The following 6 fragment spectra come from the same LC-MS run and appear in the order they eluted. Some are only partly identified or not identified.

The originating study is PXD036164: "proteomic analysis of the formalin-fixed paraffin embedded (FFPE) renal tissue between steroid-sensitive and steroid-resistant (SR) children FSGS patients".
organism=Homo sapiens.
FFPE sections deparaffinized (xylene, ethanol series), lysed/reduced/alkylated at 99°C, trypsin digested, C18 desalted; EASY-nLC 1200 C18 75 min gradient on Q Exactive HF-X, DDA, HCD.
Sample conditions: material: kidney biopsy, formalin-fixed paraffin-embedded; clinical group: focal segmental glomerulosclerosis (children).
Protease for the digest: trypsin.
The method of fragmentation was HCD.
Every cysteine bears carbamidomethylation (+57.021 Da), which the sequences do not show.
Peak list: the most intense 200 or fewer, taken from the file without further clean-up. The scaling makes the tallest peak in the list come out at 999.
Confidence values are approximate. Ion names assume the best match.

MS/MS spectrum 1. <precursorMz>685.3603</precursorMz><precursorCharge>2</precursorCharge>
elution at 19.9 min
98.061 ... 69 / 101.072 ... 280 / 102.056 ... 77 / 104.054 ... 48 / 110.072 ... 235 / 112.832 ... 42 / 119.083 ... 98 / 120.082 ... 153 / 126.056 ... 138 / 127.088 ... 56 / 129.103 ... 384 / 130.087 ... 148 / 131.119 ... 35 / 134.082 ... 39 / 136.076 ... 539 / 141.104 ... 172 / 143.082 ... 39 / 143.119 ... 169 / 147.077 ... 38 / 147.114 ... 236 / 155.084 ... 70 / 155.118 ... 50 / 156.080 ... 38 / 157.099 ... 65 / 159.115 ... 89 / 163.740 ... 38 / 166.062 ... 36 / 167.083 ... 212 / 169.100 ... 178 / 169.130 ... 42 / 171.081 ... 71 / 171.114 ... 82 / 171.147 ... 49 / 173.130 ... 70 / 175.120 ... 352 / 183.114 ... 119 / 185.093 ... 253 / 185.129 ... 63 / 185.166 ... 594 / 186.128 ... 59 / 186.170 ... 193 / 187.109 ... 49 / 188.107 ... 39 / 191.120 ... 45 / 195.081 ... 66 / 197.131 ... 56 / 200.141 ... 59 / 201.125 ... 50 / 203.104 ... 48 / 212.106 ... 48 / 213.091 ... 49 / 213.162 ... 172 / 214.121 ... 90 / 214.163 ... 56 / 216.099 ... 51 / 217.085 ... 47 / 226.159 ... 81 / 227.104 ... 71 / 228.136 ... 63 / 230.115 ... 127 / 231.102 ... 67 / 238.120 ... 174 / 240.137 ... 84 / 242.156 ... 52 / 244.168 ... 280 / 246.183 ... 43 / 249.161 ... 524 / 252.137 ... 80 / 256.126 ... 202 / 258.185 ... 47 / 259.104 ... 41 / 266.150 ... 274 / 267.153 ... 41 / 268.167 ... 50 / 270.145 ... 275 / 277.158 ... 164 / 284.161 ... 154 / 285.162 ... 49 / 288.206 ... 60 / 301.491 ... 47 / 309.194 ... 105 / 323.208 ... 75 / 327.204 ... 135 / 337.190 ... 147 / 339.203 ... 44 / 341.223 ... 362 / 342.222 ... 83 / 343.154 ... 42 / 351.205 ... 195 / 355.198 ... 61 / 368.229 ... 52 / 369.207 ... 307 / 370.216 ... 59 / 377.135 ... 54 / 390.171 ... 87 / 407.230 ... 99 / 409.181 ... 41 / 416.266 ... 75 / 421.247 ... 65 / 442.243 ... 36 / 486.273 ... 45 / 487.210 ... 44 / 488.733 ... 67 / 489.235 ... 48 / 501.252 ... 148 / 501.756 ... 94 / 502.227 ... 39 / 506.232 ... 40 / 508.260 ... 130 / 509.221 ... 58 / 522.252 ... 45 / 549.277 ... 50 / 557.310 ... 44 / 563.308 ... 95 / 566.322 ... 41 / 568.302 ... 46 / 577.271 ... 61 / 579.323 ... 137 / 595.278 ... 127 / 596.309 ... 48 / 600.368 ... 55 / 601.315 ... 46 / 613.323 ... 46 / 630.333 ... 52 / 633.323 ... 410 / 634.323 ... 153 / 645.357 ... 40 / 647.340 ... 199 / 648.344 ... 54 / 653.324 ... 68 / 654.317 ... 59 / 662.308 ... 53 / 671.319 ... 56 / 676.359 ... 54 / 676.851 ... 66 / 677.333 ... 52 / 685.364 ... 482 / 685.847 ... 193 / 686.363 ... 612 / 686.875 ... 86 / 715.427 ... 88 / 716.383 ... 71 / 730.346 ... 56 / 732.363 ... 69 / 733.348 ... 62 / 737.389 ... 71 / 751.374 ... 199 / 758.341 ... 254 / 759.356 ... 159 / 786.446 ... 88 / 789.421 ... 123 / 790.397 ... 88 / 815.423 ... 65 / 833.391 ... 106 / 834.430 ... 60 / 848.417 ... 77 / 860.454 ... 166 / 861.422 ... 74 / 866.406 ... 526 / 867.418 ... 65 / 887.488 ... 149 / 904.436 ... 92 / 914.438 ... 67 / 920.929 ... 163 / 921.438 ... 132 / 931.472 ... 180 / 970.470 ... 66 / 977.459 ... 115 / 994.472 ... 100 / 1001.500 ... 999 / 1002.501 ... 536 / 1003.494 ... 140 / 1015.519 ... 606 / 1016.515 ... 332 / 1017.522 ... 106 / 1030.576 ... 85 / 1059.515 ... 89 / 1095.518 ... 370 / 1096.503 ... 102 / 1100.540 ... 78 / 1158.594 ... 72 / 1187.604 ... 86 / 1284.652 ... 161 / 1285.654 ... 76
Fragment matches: no assignments
Candidate: unassigned

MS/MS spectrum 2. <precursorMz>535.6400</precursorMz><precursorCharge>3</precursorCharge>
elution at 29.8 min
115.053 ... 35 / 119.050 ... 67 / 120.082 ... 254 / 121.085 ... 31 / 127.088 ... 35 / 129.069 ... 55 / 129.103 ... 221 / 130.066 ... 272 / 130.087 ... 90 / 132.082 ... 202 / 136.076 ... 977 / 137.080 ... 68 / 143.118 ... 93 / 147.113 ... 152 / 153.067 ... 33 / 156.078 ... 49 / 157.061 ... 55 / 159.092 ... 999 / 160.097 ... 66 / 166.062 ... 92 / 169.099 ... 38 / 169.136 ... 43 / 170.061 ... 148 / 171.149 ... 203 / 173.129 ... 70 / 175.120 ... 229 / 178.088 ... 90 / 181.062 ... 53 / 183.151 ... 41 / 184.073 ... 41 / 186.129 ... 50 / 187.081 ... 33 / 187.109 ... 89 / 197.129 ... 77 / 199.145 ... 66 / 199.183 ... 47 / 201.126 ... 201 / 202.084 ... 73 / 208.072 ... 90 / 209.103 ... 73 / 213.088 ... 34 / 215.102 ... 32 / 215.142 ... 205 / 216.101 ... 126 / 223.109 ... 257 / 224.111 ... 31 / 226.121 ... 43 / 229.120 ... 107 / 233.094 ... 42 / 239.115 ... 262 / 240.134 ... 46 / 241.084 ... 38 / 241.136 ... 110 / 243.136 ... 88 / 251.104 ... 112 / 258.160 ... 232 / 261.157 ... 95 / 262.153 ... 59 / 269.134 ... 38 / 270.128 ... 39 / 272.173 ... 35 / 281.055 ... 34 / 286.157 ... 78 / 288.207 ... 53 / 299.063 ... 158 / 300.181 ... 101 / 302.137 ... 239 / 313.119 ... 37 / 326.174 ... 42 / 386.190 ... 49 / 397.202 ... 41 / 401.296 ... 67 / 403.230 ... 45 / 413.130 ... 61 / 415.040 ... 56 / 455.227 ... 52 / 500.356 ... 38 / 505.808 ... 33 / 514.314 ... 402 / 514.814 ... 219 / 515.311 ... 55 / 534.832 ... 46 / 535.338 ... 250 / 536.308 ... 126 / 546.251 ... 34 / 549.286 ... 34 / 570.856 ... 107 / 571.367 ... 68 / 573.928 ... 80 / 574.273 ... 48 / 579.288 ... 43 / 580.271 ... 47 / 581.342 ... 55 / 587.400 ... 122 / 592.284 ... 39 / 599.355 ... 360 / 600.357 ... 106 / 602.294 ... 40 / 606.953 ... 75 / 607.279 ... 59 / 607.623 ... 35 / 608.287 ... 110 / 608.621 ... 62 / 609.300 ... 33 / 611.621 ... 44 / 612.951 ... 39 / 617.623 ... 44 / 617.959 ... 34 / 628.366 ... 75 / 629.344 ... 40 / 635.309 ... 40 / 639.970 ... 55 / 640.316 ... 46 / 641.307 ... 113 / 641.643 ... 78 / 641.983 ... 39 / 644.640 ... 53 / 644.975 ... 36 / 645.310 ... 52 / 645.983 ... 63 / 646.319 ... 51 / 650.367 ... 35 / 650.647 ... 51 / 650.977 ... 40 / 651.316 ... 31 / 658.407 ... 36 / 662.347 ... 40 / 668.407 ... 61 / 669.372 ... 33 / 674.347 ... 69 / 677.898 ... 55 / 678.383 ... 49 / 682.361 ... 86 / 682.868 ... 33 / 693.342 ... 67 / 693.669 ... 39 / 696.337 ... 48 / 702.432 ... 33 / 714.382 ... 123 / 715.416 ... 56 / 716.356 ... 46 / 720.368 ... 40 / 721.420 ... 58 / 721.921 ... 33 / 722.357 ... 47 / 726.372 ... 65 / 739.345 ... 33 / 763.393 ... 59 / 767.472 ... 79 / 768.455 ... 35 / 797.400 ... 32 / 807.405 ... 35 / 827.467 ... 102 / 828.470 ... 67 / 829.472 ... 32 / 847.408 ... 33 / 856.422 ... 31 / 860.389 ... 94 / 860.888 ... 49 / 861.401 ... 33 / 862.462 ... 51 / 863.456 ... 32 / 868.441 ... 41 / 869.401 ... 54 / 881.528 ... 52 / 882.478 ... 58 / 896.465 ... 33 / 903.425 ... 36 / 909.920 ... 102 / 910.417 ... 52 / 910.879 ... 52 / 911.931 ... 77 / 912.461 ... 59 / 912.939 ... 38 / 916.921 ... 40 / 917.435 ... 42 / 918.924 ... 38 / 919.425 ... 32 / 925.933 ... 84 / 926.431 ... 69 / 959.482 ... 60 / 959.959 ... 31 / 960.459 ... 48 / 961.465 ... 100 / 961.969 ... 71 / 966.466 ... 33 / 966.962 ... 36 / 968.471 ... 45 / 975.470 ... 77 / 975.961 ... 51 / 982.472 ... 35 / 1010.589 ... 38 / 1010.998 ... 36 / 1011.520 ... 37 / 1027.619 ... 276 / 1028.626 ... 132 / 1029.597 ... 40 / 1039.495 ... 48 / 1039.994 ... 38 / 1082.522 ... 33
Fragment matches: no assignments
Candidate: none found

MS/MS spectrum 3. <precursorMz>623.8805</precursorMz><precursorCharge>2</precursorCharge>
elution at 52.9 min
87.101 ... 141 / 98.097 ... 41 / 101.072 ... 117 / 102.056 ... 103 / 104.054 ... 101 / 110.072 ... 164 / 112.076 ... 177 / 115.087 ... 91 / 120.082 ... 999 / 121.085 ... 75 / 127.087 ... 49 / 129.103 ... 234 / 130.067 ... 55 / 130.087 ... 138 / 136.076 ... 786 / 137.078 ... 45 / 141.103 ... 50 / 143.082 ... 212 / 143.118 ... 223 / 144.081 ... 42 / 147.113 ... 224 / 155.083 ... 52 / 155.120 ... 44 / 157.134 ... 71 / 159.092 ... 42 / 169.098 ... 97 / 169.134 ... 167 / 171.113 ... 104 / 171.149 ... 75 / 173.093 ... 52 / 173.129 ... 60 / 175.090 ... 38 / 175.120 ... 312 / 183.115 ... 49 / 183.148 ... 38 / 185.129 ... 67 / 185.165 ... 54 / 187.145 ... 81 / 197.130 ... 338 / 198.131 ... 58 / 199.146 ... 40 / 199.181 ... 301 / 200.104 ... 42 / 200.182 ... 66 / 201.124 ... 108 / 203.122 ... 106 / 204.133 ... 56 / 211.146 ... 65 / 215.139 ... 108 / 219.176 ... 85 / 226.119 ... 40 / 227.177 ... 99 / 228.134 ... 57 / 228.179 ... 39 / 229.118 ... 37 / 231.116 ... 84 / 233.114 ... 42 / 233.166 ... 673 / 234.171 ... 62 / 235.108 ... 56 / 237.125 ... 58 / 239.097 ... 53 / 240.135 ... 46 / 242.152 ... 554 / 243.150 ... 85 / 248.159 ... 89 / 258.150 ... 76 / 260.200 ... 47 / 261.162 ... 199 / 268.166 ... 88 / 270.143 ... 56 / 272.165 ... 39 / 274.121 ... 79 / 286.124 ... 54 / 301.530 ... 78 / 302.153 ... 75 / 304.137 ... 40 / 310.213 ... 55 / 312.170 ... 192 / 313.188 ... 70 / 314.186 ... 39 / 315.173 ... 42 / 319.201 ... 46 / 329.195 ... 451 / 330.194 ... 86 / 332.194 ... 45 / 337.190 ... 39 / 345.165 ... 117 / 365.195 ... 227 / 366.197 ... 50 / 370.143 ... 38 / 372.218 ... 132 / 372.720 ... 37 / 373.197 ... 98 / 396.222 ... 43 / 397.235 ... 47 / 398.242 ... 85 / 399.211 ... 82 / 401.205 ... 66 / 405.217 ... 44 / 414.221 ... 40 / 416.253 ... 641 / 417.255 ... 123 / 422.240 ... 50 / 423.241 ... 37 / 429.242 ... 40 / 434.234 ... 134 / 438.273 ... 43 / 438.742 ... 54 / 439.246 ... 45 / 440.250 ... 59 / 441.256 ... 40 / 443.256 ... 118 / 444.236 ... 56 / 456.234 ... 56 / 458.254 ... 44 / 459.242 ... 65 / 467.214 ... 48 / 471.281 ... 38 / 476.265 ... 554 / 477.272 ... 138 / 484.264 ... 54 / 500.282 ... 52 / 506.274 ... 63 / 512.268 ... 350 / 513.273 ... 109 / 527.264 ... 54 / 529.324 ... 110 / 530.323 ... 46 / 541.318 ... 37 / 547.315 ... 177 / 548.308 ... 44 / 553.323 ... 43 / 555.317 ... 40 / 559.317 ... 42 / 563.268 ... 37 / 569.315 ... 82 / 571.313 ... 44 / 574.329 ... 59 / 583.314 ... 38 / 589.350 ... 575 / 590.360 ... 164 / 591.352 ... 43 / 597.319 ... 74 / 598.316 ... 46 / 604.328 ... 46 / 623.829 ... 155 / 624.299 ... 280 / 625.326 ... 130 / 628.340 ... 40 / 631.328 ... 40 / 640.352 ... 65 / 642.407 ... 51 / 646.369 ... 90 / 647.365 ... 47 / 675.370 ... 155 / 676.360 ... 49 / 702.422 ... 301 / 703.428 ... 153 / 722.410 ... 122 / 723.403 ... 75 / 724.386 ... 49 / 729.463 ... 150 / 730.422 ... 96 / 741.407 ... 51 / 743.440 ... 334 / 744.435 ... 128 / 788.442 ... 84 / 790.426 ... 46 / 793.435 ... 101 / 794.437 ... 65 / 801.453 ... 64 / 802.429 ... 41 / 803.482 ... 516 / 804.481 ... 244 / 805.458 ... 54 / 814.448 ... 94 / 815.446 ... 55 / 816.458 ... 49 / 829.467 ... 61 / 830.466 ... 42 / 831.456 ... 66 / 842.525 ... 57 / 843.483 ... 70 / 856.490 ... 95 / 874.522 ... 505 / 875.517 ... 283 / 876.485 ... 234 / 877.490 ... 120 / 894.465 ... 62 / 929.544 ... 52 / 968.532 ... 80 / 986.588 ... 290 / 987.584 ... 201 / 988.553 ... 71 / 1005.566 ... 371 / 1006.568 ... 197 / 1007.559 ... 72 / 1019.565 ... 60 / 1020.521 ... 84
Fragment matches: 120.082 (imm(F)); 121.085 (imm(F) isotope); 129.103 (y1-H2O); 130.087 (y1-NH3); 147.113 (y1); 233.166 (a2); 234.171 (a2 isotope); 243.150 (b2-H2O); 248.159 (y2); 261.162 (b2); 270.143 (PAT internal); 319.201 (y3); 398.242 (y4-H2O); 405.217 (b4); 416.253 (y4); 417.255 (y4 isotope); 500.282 (b5-H2O); 529.324 (y5); 530.323 (y5 isotope); 642.407 (y6); 729.463 (y7); 842.525 (y8); 986.588 (y10); 987.584 (y10 isotope)
Candidate: FLGSLSLLPATK - 0.85
Mods: none | Taxon: Homo sapiens

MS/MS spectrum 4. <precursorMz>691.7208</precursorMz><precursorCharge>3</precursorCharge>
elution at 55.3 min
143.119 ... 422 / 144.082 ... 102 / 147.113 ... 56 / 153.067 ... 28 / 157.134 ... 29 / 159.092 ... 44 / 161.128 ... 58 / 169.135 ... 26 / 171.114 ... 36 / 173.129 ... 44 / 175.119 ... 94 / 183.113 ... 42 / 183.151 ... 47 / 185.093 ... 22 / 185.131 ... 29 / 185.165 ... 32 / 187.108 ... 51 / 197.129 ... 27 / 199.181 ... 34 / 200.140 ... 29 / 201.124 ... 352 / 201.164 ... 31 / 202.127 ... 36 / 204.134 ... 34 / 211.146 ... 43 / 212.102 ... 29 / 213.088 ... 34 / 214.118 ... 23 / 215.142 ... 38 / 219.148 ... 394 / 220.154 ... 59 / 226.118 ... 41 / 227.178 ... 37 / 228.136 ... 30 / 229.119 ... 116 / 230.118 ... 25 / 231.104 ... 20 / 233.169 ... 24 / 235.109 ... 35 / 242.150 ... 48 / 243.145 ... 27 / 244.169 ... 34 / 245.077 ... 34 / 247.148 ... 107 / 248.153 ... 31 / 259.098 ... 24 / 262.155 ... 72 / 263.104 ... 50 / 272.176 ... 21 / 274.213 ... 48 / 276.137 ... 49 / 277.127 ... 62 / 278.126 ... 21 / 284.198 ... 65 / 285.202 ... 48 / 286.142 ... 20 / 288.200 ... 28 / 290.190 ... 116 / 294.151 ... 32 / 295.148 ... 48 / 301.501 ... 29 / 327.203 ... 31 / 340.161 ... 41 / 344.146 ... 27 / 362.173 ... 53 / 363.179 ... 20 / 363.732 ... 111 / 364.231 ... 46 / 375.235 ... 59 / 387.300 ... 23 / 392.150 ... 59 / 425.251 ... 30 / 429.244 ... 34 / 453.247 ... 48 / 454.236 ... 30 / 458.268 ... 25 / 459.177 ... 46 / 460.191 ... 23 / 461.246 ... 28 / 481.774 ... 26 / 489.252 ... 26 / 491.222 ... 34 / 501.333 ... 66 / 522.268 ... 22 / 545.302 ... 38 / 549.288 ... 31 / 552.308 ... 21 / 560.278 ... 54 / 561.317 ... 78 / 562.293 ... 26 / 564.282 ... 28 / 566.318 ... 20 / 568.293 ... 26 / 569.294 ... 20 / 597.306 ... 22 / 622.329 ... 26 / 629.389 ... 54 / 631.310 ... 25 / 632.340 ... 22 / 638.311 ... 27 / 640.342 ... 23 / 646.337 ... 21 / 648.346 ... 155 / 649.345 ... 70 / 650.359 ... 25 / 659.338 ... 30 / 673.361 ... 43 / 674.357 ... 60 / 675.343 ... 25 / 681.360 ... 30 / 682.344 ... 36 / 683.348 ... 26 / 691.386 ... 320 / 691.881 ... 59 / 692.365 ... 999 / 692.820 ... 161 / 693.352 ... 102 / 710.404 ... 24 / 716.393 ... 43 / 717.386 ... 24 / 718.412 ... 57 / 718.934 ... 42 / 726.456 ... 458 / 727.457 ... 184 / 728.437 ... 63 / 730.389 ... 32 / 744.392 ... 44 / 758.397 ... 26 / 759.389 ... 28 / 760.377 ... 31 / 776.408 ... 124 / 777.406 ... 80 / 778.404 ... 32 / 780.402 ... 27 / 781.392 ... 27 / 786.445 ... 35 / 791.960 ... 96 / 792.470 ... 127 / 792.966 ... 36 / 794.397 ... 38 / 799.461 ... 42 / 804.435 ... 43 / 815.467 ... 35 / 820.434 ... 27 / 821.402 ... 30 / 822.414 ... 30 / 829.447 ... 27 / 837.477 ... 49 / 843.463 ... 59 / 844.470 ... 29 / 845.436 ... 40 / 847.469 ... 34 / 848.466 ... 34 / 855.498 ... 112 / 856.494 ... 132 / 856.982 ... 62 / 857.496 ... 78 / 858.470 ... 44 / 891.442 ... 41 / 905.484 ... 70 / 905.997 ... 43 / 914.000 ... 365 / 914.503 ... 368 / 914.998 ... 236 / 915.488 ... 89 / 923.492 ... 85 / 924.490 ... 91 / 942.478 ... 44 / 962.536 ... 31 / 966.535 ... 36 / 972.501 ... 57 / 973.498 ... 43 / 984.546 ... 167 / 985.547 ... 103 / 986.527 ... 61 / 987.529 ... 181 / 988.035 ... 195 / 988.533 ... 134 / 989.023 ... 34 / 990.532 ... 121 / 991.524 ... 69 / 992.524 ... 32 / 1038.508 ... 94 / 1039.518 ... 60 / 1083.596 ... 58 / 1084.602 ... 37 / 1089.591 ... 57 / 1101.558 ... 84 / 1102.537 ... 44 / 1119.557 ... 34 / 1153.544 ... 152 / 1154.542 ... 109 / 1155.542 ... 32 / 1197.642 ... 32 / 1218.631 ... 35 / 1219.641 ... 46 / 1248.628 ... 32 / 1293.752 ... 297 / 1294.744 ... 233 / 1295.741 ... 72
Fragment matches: no assignments
Candidate: no confident match

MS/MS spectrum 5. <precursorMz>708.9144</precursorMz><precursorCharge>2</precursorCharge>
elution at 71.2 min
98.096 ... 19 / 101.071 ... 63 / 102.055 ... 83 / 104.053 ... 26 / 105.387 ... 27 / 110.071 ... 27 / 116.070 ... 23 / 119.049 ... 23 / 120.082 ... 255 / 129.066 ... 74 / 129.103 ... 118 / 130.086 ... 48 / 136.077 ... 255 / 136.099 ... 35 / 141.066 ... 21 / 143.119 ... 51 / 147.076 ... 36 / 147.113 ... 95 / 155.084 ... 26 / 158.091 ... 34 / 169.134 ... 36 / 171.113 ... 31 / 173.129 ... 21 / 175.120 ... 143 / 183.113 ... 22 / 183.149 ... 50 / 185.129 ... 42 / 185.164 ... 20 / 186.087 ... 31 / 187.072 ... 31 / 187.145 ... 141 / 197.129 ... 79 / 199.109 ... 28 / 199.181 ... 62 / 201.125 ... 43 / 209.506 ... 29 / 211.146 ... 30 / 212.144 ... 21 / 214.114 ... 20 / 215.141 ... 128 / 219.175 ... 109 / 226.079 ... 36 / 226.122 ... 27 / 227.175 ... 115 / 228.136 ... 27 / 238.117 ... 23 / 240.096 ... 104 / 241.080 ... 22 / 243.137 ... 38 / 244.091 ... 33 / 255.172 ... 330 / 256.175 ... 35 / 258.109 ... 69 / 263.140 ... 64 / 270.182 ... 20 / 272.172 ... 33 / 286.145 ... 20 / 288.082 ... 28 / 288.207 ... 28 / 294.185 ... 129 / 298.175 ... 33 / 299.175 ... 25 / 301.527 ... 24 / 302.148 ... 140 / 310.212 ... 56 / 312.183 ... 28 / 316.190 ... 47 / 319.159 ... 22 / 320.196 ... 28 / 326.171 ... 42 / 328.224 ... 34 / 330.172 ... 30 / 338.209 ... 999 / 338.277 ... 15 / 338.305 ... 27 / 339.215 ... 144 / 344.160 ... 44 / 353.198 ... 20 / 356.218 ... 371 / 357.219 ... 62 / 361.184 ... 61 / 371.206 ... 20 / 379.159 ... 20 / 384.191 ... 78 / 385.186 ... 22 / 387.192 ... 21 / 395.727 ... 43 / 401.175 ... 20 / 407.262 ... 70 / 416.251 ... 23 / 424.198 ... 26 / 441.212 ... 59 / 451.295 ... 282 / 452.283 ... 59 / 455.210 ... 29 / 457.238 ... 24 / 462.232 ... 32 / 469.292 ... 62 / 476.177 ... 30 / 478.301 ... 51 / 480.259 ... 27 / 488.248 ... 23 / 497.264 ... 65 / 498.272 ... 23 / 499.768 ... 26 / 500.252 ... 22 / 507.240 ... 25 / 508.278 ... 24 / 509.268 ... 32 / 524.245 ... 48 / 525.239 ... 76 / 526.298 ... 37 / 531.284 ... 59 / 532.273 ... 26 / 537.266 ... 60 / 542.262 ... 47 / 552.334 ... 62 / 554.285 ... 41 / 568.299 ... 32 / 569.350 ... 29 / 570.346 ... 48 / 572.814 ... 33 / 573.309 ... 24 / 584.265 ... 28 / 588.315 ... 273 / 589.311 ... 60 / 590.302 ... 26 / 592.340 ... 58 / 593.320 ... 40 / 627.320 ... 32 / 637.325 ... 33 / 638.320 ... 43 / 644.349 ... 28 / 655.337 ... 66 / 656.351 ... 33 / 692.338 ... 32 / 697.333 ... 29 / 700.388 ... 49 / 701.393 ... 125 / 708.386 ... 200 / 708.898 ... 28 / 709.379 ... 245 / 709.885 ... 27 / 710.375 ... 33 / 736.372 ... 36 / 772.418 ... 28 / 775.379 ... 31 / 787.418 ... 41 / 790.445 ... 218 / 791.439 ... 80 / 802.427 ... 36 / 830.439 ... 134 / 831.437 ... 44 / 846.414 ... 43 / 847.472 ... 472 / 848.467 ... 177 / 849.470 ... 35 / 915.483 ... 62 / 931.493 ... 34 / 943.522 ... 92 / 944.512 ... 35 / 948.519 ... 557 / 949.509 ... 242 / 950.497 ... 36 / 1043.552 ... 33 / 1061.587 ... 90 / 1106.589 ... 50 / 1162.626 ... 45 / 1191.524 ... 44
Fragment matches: 120.082 (imm(F)); 129.103 (y1-H2O); 130.086 (y1-NH3); 147.113 (y1); 158.091 (NA-CO internal); 171.113 (PT-CO internal); 185.129 (AI internal); 186.087 (NA internal); 187.145 (IT-CO internal); 197.129 (IT-H2O internal); 199.109 (PT internal); 215.141 (IT internal); 227.175 (a2); 255.172 (b2); 256.175 (b2 isotope); 294.185 (y2); 328.224 (a3); 338.209 (b3-H2O); 339.215 (b3-H2O isotope); 356.218 (b3); 357.219 (b3 isotope); 395.727 (y7++); 407.262 (y3); 451.295 (b4-H2O); 478.301 (y4); 552.334 (b5-H2O); 570.346 (b5); 572.814 (y11-H2O++); 592.340 (y5); 700.388 (precursor-NH3++); 790.445 (y7); 830.439 (y8-NH3); 831.437 (y8-NH3 isotope); 847.472 (y8); 931.493 (y9-NH3); 948.519 (y9); 1061.587 (y10); 1106.589 (b11-NH3); 1162.626 (y11)
Candidate: (fo)-IITLTGPTNAIFK - 0.90
Mods: formylation on the N-terminus | Taxon: Homo sapiens

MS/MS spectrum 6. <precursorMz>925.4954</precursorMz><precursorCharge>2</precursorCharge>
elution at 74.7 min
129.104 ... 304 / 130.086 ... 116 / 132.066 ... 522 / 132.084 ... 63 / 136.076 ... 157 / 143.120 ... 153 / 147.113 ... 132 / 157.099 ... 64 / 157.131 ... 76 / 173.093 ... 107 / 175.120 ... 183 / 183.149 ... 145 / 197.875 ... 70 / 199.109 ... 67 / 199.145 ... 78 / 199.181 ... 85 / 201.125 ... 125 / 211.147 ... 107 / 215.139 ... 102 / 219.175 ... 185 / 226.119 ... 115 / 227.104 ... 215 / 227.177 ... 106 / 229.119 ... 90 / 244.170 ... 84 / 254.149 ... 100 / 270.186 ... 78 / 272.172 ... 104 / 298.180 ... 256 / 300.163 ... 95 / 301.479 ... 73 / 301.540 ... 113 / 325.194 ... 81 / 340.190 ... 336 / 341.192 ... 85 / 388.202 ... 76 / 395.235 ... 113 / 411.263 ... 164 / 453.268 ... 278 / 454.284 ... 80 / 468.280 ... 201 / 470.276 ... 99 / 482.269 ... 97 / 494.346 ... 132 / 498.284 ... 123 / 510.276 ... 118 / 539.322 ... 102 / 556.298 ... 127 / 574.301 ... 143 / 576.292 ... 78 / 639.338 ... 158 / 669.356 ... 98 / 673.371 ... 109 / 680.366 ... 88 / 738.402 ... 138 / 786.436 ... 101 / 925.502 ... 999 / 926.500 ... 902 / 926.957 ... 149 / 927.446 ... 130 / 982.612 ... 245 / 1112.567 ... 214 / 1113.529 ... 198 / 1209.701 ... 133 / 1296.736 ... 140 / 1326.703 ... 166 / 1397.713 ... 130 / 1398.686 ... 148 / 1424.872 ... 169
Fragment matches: 136.076 (imm(Y)); 175.120 (y1); 199.109 (a2); 227.104 (b2); 272.172 (y2); 340.190 (b3); 341.192 (y3-H2O); 453.268 (b4); 574.301 (y6); 639.338 (b6); 673.371 (y7); 738.402 (b7); 786.436 (y8); 1112.567 (y10); 1397.713 (y13)
Candidate: (fo)-TPLIADVYYIVGGTSPR - 0.90
Mods: formylation on the N-terminus | Taxon: Homo sapiens